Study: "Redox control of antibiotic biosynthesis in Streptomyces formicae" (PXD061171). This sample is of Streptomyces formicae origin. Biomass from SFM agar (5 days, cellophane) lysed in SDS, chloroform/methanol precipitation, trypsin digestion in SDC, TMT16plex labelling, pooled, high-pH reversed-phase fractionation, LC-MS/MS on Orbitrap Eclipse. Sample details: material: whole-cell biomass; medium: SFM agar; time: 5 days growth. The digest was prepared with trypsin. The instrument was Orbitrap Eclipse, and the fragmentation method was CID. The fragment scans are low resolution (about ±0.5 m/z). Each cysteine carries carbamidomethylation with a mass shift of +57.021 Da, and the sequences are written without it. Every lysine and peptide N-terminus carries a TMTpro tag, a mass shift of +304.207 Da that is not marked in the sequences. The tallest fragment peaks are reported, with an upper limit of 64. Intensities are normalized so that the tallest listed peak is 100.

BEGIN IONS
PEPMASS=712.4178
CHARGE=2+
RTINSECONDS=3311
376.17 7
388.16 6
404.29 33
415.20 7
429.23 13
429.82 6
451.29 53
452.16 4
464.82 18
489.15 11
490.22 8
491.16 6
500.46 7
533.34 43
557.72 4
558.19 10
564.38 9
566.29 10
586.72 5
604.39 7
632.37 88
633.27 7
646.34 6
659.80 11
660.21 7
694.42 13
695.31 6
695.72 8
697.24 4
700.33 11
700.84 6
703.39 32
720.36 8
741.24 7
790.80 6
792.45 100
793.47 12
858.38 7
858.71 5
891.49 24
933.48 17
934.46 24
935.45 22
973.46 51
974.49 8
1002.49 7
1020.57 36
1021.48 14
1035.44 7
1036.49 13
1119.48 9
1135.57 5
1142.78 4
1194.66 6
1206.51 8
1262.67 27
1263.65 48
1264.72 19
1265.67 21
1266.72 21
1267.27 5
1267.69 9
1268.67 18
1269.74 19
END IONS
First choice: VEVPEDK
How sure: 99%
Other candidates: nothing close
Molecular formula: C51[13C]14H108N10[15N]4O20
Calculated mass: 1422.8215 Da
Precursor mass error: -0.3 ppm
Observed mass: 1422.821 Da
Assignments:
| m/z | ion |
|---|---|
| 404.29 | b(1) |
| 451.29 | y(1) |
| 452.16 | y(1) iso1 |
| 533.34 | b(2) |
| 566.29 | y(2) |
| 604.39 | a(3) |
| 632.37 | b(3) |
| 633.27 | b(3) iso1 |
| 703.39 | precursor-H2O²⁺ |
| 792.45 | y(4) |
| 793.47 | y(4) iso1 |
| 858.38 | b(5) |
| 891.49 | y(5) |
| 973.46 | b(6) |
| 974.49 | b(6) iso1 |
| 1002.49 | y(6)-H2O |
| 1020.57 | y(6) |
| 1021.48 | y(6) iso1 |